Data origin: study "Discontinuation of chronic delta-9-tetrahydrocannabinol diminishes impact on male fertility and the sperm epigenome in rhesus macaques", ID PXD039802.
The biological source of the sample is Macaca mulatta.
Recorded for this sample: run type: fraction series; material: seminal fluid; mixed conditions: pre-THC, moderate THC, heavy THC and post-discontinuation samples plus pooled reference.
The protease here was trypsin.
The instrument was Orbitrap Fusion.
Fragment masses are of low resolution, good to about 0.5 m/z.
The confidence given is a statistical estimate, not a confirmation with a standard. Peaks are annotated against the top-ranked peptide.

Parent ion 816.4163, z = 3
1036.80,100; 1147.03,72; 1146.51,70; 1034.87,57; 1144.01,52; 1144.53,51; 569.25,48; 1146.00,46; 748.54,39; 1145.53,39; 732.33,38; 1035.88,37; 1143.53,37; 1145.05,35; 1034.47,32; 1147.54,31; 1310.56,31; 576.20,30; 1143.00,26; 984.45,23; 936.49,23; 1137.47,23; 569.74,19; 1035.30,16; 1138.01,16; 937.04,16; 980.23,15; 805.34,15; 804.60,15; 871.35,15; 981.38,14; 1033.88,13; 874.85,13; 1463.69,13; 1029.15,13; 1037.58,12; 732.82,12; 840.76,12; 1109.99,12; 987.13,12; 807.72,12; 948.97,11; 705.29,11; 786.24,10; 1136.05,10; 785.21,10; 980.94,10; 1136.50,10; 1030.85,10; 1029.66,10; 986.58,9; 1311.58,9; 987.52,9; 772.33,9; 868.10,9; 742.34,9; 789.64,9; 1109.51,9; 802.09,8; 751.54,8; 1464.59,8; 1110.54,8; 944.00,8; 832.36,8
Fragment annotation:
576.20 y5+
705.29 y6+ +E
569.25 y7++ +K(+304.21)
1463.69 y10+ +PND
732.33 y10++
832.36 y12++ +SL
1036.80 y15++ +TFC(+57.02)
871.35 b5+
984.45 b6+ +L
1310.56 b9+ +PND
936.49 b11++ +K(+304.21)E
1137.47 y7+ or b15++
1311.58 b9+ isotope
1464.59 y10+ isotope
Peptide matches: {"(+304.21)-ATFC(+57.02)SLPNDK(+304.21)EGSC(+57.02)PR": 0.90}
Mods: a TMTpro tag on the N-terminus, carbamidomethylation on C4, a TMTpro tag on K10 and carbamidomethylation on C14 | Formula: C91[13C]14H169N25[15N]4O33S2 | Theoretical neutral mass: 2446.2230 Da | Error: +1.7 ppm | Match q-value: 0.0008 | Protein's organism: Macaca mulatta | Measured neutral mass: 2446.227 Da | Termini: one end was not made by the enzyme | Residues whose order the peaks leave open: T2-C4, P7-D9, G12-R16